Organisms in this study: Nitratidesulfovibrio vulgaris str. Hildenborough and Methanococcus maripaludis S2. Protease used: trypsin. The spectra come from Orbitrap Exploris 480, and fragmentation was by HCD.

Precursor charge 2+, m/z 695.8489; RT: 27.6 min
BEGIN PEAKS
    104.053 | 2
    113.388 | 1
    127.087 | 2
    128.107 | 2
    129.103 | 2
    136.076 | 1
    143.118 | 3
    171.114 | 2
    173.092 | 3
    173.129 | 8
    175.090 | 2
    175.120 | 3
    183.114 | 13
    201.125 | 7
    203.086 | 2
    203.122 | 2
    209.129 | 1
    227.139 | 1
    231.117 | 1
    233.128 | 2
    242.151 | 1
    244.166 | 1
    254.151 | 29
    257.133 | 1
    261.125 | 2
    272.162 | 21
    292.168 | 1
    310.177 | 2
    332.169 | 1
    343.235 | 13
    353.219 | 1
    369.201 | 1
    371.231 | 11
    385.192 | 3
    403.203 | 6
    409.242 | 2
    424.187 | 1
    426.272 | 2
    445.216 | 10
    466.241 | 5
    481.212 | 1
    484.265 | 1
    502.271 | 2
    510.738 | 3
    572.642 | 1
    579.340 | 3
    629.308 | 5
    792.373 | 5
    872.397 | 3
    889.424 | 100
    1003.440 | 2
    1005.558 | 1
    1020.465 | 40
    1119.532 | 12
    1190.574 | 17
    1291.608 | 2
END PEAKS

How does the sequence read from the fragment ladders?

A neutral mass of 1389.683 Da follows from the precursor at m/z 695.8489 with charge 2+.

The y series goes from the C-terminus, and its starting value is water plus a proton (19.018):
y1 175.120: +156.102 = R
y? 466.241: +291.121 = a gap, perhaps Q + Y
y? 629.308: +163.067 = Y
y? 792.373: +163.065 = Y
y? 889.424: +97.051 = P
y? 1020.465: +131.041 = M
y? 1119.532: +99.067 = V
y? 1190.574: +71.042 = A
y? 1291.608: +101.034 = T
Whole peptide (MH+) minus the last y ion: 99.08 = V

Take a proton (1.007) as the start and read the b series from the N-terminus:
b2 201.125: +200.118 = a gap, perhaps L/I + S, or T + V
b3 272.162: +71.037 = A
b4 371.231: +99.069 = V
b5 502.271: +131.040 = M

Putting the steps together: VTAVMPYY<291.121>R. This is not a full sequence.

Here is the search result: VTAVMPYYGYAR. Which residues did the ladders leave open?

GYA weighs 291.122, for the gap of 291.121.
Peptide mass: 1389.675 Da (calculated).

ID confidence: 0.99
Assigned peaks: [(175.120, "y1"), (466.241, "y4"), (629.308, "y5"), (792.373, "y6"), (889.424, "y7"), (445.216, "y7++"), (1020.465, "y8"), (510.738, "y8++"), (1119.532, "y9"), (1190.574, "y10"), (1291.608, "y11"), (201.125, "b2"), (272.162, "b3"), (371.231, "b4"), (502.271, "b5"), (872.397, "y7-NH3"), (1003.440, "y8-NH3"), (183.114, "b2-H2O"), (254.151, "b3-H2O"), (353.219, "b4-H2O"), (484.265, "b5-H2O"), (173.129, "a2"), (244.166, "a3"), (343.235, "a4"), (143.118, "internal AV-CO"), (171.114, "internal AV"), (173.092, "internal TA"), (203.122, "internal VM-CO"), (231.117, "internal VM"), (233.128, "internal PY-CO"), (261.125, "internal PY"), (403.203, "internal TAVM"), (424.187, "internal PYY"), (481.212, "internal PYYG"), (104.053, "imm. M"), (136.076, "imm. Y")]